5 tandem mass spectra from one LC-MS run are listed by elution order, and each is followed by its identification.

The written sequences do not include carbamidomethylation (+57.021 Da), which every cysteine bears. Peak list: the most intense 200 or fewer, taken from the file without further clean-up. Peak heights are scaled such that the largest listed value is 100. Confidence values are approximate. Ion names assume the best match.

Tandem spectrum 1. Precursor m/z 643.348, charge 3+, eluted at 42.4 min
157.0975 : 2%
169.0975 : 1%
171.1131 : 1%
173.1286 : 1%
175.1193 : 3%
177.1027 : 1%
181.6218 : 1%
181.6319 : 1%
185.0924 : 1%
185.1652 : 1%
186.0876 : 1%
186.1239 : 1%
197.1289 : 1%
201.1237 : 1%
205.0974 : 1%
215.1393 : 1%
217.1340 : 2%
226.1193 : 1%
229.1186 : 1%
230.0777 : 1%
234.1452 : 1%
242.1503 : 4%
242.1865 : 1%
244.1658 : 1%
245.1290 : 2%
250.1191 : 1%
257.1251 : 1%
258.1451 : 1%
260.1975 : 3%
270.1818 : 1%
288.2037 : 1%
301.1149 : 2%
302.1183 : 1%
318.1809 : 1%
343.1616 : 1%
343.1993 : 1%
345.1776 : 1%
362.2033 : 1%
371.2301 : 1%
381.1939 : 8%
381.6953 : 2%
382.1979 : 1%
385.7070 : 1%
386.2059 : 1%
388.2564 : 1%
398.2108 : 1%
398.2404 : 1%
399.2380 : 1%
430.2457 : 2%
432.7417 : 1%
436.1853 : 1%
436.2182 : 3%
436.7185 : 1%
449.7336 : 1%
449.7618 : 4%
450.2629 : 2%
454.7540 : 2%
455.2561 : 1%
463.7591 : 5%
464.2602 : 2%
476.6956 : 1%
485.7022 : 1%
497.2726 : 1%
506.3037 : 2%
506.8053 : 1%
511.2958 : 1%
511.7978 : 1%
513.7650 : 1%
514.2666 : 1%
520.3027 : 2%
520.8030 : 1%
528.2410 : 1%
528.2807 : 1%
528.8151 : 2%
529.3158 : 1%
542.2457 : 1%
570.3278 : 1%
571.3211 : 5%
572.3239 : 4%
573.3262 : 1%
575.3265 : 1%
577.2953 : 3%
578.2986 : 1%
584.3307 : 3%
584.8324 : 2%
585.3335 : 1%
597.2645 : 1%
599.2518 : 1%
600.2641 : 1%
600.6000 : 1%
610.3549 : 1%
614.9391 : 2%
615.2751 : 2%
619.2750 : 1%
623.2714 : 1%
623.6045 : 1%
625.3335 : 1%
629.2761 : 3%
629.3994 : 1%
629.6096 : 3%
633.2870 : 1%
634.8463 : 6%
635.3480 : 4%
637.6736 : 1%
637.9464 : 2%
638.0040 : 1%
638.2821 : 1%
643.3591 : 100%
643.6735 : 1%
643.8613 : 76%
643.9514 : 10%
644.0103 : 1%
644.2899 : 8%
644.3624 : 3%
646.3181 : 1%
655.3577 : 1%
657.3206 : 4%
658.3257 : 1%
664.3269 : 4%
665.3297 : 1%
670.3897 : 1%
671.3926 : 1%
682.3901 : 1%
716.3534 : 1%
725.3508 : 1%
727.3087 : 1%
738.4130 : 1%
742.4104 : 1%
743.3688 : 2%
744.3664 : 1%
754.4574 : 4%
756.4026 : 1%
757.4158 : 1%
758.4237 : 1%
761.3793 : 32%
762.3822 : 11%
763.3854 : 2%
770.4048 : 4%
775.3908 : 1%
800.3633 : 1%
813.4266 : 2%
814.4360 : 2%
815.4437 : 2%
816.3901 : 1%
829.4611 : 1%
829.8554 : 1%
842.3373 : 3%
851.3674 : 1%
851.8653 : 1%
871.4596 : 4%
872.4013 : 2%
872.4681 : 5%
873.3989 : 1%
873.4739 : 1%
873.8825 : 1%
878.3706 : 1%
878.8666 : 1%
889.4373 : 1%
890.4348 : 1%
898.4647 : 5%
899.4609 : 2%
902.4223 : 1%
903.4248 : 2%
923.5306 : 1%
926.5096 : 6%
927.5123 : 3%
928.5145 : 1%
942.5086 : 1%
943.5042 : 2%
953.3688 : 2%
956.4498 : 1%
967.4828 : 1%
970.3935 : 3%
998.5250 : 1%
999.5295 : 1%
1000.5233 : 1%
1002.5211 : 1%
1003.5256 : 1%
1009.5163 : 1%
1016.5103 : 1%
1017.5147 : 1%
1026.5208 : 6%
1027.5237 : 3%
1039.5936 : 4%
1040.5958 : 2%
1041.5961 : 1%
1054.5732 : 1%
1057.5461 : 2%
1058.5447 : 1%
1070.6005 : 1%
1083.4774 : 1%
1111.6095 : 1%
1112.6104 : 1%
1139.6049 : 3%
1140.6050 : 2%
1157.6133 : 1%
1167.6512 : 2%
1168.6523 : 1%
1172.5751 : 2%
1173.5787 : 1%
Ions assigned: 234.1452 y2+ +SK, 362.2033 y3+ +Q, 577.2953 y6+ +GGT, 664.3269 y7+ +S, 761.3793 y8+ +P, 381.1939 y8++, 889.4373 y9+ +Q, 1002.5211 y10+ +L, 245.1290 b2+ +PF, 430.2457 b4+ +GK, 655.3577 b7+ +PAG, 756.4026 b8+ +T, 813.4266 b9+ +G, 926.5096 b10+ +L, 463.7591 b10++, 1039.5936 b11+ +L, 520.3027 b11++, 1167.6512 b12+ +Q, 584.3307 b12++, 345.1776 y3-NH3+, 646.3181 y7-H2O+, 743.3688 y8-H2O+, 436.2182 y9-H2O++, 398.2108 b9-H2O++, 454.7540 b10-H2O++, 511.2958 b11-H2O++, 575.3265 b12-H2O++, 217.1340 a2+, 637.6736 precursor-NH3+++, 226.1193 internal PAG, 497.2726 internal PAGTGL, 528.2410 internal PSGGTQ, 381.6953 y8++ isotope, 382.1979 y8++ 2nd isotope, 436.7185 y9-H2O++ isotope, 455.2561 b10-H2O++ isotope, 464.2602 b10++ isotope, 511.7978 b11-H2O++ isotope, 520.8030 b11++ isotope, 578.2986 y6+ isotope, 584.8324 b12++ isotope, 585.3335 b12++ 2nd isotope, 638.0040 precursor-NH3+++ isotope, 665.3297 y7+ isotope, 744.3664 y8-H2O+ isotope, 762.3822 y8+ isotope, 763.3854 y8+ 2nd isotope, 814.4360 b9+ isotope, 890.4348 y9+ isotope, 927.5123 b10+ isotope, 928.5145 b10+ 2nd isotope, 1003.5256 y10+ isotope, 1040.5958 b11+ isotope, 1041.5961 b11+ 2nd isotope, 1168.6523 b12+ isotope
Peptide candidates:
  PFGKPAGTGLLQPSGGTQSK, probability 90%
Calculated monoisotopic mass: 1927.0163 Da
Backbone bonds with an ion: 12 of 19

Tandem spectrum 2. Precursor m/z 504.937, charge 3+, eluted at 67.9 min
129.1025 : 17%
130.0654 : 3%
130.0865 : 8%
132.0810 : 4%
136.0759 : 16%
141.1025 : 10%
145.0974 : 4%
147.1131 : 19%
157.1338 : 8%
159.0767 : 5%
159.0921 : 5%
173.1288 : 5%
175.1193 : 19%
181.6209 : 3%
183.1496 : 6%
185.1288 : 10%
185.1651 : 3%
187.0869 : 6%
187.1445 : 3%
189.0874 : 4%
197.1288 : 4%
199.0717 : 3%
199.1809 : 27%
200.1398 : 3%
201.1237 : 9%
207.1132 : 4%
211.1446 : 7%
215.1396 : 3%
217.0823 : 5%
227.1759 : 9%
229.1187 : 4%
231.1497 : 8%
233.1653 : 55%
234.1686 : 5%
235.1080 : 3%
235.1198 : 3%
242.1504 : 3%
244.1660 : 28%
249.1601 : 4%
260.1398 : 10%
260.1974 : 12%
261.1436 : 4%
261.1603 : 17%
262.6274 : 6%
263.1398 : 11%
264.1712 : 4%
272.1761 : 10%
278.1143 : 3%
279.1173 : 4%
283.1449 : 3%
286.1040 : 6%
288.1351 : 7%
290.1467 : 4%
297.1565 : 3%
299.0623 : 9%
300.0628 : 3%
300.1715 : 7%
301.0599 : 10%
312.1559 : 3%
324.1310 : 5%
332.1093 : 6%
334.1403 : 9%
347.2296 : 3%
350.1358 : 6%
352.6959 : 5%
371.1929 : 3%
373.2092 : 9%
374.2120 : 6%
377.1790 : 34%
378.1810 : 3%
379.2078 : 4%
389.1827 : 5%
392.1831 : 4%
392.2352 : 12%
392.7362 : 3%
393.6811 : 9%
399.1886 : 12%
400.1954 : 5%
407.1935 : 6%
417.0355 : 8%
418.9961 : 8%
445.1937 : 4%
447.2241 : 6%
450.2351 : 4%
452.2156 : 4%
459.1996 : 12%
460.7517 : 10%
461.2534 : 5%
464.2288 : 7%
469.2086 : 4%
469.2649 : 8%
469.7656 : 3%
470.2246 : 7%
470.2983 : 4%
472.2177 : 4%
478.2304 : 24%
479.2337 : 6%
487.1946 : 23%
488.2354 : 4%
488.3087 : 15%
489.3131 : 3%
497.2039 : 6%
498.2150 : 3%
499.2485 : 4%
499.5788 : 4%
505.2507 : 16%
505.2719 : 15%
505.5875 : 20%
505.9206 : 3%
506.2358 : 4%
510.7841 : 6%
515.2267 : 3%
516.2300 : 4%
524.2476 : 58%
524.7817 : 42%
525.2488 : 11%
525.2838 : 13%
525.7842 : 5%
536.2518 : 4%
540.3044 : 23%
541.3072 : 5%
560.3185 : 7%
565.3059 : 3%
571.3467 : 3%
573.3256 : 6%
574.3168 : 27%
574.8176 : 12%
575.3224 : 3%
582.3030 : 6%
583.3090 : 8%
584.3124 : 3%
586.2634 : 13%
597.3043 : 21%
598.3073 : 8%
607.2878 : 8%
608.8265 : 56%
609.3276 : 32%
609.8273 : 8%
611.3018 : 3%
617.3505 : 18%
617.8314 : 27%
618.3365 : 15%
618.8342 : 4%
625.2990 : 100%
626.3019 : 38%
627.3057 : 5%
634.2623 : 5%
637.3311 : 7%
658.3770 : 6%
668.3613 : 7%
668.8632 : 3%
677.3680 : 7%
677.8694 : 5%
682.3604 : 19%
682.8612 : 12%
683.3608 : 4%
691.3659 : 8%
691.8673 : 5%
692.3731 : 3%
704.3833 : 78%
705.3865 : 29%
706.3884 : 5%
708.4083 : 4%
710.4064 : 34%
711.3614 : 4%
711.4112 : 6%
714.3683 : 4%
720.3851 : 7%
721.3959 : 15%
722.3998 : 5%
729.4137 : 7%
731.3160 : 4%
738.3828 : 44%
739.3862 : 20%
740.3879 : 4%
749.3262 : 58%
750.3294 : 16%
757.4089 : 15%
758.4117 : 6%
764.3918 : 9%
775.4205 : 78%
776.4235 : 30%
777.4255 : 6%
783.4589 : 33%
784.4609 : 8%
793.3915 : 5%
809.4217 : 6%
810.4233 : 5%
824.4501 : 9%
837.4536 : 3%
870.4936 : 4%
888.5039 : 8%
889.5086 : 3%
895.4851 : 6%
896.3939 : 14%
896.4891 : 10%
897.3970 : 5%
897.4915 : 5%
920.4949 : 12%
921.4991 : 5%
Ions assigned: 147.1131 y1+ +K, 260.1974 y2+ +I, 187.1445 y3++ +L, 488.3087 y4+ +S[+27.9949], 617.3505 y5+ +E, 704.3833 y6+ +S, 352.6959 y6++, 775.4205 y7+ +A, 888.5039 y8+ +L, 407.1935 b3+ +KYD, 478.2304 b4+ +A, 625.2990 b5+ +F, 738.3828 b6+ +L, 809.4217 b7+ +A, 129.1025 y1-H2O+, 130.0865 y1-NH3+, 470.2983 y4-H2O+, 300.1715 y5-H2O++, 757.4089 y7-H2O+, 379.2078 y7-H2O++, 870.4936 y8-H2O+, 389.1827 b3-H2O+, 607.2878 b5-H2O+, 264.1712 a2+, 450.2351 a4+, 597.3043 a5+, 332.1093 internal SES[+27.9949], 334.1403 internal DAF, 350.1358 internal YDA, 445.1937 internal SES[+27.9949]L, 447.2241 internal DAFL, 497.2039 internal YDAF, 136.0759 imm. Y, 479.2337 b4+ isotope, 489.3131 y4+ isotope, 598.3073 a5+ isotope, 626.3019 b5+ isotope, 627.3057 b5+ 2nd isotope, 705.3865 y6+ isotope, 706.3884 y6+ 2nd isotope, 739.3862 b6+ isotope, 740.3879 b6+ 2nd isotope, 758.4117 y7-H2O+ isotope, 776.4235 y7+ isotope, 777.4255 y7+ 2nd isotope, 810.4233 b7+ isotope, 889.5086 y8+ isotope
Peptide candidates:
  KYDAFLASES[+27.9949]LIK, probability 85%
Calculated monoisotopic mass: 1511.7872 Da
Backbone bonds with an ion: 10 of 12

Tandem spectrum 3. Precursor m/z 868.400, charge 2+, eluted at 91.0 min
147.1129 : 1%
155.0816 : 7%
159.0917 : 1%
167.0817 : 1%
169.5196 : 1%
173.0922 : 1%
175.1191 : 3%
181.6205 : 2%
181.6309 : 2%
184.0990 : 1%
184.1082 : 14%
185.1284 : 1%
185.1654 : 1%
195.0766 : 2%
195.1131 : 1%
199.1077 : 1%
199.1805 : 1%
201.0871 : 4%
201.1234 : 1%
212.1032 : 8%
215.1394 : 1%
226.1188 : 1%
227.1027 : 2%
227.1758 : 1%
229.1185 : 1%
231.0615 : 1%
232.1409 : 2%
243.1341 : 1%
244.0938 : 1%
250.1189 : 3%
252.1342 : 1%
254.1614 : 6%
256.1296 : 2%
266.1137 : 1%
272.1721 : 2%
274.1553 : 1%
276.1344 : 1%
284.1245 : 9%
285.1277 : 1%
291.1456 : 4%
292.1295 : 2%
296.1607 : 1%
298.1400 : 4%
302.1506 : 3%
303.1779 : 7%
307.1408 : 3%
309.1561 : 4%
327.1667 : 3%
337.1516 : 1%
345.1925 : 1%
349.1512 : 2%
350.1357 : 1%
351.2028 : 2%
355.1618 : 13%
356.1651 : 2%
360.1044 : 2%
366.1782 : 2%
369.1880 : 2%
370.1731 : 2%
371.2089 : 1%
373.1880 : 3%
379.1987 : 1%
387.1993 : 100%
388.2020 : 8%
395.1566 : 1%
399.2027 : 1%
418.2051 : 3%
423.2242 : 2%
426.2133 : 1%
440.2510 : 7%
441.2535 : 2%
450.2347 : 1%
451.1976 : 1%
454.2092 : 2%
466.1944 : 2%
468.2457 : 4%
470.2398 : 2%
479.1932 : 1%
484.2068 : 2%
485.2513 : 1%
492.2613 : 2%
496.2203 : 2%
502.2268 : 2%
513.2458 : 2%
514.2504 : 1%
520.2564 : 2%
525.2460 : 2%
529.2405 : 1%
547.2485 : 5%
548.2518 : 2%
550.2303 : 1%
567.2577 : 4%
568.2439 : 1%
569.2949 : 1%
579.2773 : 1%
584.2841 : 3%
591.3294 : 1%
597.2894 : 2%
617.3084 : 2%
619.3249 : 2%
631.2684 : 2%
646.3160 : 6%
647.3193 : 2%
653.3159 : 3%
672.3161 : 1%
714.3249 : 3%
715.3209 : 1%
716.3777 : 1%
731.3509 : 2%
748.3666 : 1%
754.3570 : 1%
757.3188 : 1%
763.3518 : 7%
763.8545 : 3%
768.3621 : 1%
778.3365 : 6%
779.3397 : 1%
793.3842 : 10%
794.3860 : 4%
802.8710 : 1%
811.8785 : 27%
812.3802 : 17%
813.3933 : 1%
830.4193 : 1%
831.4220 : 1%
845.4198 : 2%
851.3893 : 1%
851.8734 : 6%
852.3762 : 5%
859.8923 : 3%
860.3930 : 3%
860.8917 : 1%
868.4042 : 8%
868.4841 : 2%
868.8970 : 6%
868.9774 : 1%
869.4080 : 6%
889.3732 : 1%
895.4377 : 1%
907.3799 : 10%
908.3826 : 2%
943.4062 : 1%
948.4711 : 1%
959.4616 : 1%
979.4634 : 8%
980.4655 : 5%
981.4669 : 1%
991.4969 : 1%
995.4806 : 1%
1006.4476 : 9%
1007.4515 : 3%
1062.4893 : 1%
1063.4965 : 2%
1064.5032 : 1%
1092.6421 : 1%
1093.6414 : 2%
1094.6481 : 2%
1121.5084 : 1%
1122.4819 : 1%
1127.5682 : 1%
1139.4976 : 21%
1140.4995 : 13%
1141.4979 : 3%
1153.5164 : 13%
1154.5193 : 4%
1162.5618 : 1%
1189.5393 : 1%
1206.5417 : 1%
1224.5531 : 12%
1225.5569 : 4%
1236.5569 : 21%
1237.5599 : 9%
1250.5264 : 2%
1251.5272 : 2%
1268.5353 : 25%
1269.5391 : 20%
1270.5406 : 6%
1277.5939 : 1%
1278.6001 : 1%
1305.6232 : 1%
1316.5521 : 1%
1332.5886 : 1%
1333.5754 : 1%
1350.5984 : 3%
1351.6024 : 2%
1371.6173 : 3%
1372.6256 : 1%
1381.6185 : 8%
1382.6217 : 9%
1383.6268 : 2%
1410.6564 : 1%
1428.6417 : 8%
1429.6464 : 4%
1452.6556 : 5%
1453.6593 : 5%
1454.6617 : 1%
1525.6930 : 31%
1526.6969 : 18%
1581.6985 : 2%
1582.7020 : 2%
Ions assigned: 175.1191 y1+ +R, 232.1409 y2+ +G, 303.1779 y3+ +A, 418.2051 y4+ +D, 547.2485 y5+ +E, 646.3160 y6+ +V, 793.3842 y7+ +F, 979.4634 y8+ +W, 1139.4976 y9+ +C, 1268.5353 y10+ +E, 1381.6185 y11+ +I, 1452.6556 y12+ +A, 1581.6985 y13+ +E, 155.0816 b2+ +GP, 284.1245 b3+ +E, 355.1618 b4+ +A, 468.2457 b5+ +I, 597.2894 b6+ +E, 757.3188 b7+ +C, 943.4062 b8+ +W, 1189.5393 b10+ +FV, 529.2405 y5-H2O+, 1250.5264 y10-H2O+, 266.1137 b3-H2O+, 337.1516 b4-H2O+, 450.2347 b5-H2O+, 579.2773 b6-H2O+, 256.1296 a3+, 327.1667 a4+, 440.2510 a5+, 569.2949 a6+, 244.0938 internal DAG, 298.1400 internal PEA, 159.0917 imm. W, 285.1277 b3+ isotope, 356.1651 b4+ isotope, 441.2535 a5+ isotope, 548.2518 y5+ isotope, 647.3193 y6+ isotope, 794.3860 y7+ isotope, 980.4655 y8+ isotope, 981.4669 y8+ 2nd isotope, 1140.4995 y9+ isotope, 1141.4979 y9+ 2nd isotope, 1251.5272 y10-H2O+ isotope, 1269.5391 y10+ isotope, 1270.5406 y10+ 2nd isotope, 1382.6217 y11+ isotope, 1383.6268 y11+ 2nd isotope, 1453.6593 y12+ isotope, 1454.6617 y12+ 2nd isotope, 1582.7020 y13+ isotope
Peptide candidates:
  GPEAIECWFVEDAGR, probability 90%
Calculated monoisotopic mass: 1734.7672 Da
Backbone bonds with an ion: 13 of 14

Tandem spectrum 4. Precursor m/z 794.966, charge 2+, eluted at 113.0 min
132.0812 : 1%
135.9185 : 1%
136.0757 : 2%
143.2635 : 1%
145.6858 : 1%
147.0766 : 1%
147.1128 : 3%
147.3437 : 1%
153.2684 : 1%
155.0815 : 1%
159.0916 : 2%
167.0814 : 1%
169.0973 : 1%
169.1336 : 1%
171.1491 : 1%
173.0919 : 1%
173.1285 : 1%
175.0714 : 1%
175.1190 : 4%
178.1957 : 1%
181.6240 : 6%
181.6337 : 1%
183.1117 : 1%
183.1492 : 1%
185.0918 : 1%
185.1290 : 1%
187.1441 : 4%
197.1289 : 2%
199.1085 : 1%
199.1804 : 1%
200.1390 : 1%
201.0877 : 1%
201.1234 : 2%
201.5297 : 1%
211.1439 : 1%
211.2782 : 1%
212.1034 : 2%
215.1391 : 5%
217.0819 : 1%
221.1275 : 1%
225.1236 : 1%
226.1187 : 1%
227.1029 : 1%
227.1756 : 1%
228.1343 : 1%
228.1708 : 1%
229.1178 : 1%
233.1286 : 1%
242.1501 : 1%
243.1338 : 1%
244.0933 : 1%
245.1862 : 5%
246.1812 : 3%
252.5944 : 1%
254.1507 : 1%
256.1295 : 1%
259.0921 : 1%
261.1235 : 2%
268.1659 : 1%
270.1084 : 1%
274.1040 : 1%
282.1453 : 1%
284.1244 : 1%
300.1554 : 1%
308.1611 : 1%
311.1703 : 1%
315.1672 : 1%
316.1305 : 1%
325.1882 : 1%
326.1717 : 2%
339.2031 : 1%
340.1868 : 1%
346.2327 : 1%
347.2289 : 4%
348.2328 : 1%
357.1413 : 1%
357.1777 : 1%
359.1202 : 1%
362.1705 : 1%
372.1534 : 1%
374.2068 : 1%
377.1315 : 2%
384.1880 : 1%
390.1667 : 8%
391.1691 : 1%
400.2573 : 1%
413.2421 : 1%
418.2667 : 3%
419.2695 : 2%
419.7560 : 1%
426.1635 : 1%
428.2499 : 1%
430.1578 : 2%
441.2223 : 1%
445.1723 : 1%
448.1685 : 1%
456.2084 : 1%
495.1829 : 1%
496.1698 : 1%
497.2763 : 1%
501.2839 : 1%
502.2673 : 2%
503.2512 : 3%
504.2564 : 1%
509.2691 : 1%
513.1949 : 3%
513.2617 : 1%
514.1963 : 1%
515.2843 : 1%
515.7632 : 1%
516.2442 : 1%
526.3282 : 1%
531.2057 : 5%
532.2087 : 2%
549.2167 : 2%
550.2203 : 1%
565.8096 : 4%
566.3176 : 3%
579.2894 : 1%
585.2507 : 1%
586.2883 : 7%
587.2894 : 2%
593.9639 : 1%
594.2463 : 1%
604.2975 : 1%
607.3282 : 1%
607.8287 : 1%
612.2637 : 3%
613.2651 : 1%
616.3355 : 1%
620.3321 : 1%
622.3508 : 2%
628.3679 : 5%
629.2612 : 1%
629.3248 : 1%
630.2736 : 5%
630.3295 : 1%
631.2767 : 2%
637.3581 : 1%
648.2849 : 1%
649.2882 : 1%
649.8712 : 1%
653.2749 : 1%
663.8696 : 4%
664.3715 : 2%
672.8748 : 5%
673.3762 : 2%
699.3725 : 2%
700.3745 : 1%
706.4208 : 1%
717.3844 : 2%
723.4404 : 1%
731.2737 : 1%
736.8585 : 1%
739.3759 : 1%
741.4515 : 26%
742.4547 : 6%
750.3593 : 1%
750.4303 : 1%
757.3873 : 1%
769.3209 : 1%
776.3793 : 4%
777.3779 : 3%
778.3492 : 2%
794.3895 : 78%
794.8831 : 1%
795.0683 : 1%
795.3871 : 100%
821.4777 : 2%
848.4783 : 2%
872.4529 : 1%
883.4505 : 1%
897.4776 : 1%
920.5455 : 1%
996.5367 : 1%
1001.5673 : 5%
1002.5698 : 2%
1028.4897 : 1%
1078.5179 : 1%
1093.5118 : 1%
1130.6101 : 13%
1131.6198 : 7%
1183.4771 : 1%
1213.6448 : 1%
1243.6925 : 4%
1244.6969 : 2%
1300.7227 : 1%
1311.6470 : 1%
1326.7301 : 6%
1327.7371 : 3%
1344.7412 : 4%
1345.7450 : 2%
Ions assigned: 245.1862 y2+ +LL, 346.2327 y3+ +T, 848.4783 y7+, 315.1672 b3+ +KGE, 428.2499 b4+ +L, 515.2843 b5+ +S, 628.3679 b6+ +I, 741.4515 b7+ +I, 419.7560 b8++ +P, 1001.5673 b9+ +Y, 501.2839 b9++, 1130.6101 b10+ +E, 565.8096 b10++, 1243.6925 b11+ +I, 622.3508 b11++, 1344.7412 b12+ +T, 672.8748 b12++, 227.1756 y2-H2O+, 169.0973 b2-NH3+, 497.2763 b5-H2O+, 723.4404 b7-H2O+, 821.4777 b8-NH3+, 1326.7301 b12-H2O+, 663.8696 b12-H2O++, 400.2573 a4+, 282.1453 internal GEL-H2O, 300.1554 internal GEL, 372.1534 internal PYE-H2O, 374.2068 internal IPY, 390.1667 internal PYE, 503.2512 internal IPYE, 604.2975 internal PYEIT, 717.3844 internal PYEITL, 136.0757 imm. Y, 391.1691 internal PYE isotope, 504.2564 internal IPYE isotope, 664.3715 b12-H2O++ isotope, 673.3762 b12++ isotope, 742.4547 b7+ isotope, 1002.5698 b9+ isotope, 1131.6198 b10+ isotope, 1244.6969 b11+ isotope, 1327.7371 b12-H2O+ isotope, 1345.7450 b12+ isotope
Peptide candidates:
  KGELSIIPYEITLL, probability 99%
Calculated monoisotopic mass: 1587.9124 Da
Backbone bonds with an ion: 10 of 13

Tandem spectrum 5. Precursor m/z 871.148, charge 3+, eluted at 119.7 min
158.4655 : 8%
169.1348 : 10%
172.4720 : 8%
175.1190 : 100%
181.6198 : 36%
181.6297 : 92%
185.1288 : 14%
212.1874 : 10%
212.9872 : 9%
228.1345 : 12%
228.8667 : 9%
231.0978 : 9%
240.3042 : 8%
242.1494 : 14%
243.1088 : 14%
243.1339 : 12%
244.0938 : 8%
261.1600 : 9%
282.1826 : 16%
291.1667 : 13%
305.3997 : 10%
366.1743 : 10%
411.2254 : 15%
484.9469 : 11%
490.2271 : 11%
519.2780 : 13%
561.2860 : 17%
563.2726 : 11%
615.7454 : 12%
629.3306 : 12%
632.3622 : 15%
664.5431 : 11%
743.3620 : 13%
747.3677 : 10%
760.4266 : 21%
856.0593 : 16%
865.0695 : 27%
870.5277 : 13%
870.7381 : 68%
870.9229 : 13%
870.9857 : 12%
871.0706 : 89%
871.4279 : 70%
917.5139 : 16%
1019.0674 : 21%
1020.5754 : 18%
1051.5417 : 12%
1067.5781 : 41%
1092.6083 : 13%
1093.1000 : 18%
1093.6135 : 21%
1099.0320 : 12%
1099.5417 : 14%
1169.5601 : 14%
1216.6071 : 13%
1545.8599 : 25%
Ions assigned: 291.1667 y3+ +SGK, 519.2780 y5+ +LD, 632.3622 y6+ +L, 760.4266 y7+ +Q, 1020.5754 y9+ +FL, 1545.8599 y14+, 1019.0674 y18++, 1092.6083 y19++ +F, 185.1288 b2+ +LA
Peptide candidates:
  LANQFSIYKPVTDLFLQLLDSGK as its M+1 isotope, probability 90%
Calculated monoisotopic mass: 2609.4105 Da
Backbone bonds with an ion: 9 of 22

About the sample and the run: Sampled organism(s): Cricetulus griseus. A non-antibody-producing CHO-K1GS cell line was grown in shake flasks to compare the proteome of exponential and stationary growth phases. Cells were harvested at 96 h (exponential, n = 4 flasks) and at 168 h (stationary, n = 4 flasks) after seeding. Sample details: strain: CHO-K1GS (non-antibody producing); material: cell pellet; medium: CD FortiCHO with 4 mM L-glutamine; treatment: cycloheximide before harvest; dose: 100 µg/ml for 5 min; time: 96 h (exponential phase). The enzyme used for digestion was trypsin. These are HCD spectra acquired on Orbitrap Eclipse.